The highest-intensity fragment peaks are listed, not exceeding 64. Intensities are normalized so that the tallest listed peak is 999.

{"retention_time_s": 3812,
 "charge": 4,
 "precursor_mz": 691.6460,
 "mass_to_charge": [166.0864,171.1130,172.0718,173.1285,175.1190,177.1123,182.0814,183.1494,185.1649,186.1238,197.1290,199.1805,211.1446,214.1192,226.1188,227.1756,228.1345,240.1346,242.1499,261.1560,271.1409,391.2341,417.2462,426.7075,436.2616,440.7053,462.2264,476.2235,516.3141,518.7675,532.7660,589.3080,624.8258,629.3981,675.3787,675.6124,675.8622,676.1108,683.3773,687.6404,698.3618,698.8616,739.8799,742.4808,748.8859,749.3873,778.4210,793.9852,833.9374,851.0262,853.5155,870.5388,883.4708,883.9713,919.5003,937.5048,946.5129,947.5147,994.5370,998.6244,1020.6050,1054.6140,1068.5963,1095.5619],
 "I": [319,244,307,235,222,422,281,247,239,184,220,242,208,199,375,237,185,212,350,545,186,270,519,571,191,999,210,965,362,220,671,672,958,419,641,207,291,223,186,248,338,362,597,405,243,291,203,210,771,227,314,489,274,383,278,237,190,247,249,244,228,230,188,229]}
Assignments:
440.7053  b7++
476.2235  b8++
624.8258  b11++
833.9374  b15++
589.3080  b10++
532.7660  b9++
739.8799  b13-H2O++
261.1560  y2
417.2462  y4
870.5388  y8
629.3981  y6
742.4808  y7
883.9713  b16++ isotope
516.3141  y5
698.8616  b12++ isotope
242.1499  QL internal
698.3618  b12++
853.5155  y8-NH3
172.0718  b2
749.3873  b13++ isotope
883.4708  b16++
947.5147  b17++
171.1130  LG internal
748.8859  b13++
199.1805  LL-CO internal
227.1756  LL internal
793.9852  y15++
214.1192  VN internal
271.1409  GVN internal
186.1238  VN-CO internal
Peptide call: NGQTREH(cam)ALLAFTLGVKQLIVGVNK [60%]; else NGQTRE(cam)HALLAFTLGVKQLIVGVNK [5%]

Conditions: organism=Drosophila melanogaster. Sample details: material: ovary; genotype: transgenic Zucchini-TurboID; treatment: bait: Zucchini-TurboID; extract: streptavidin-enriched biotinylated peptides. Digestion enzyme: trypsin. Instrument: Orbitrap Eclipse, HCD.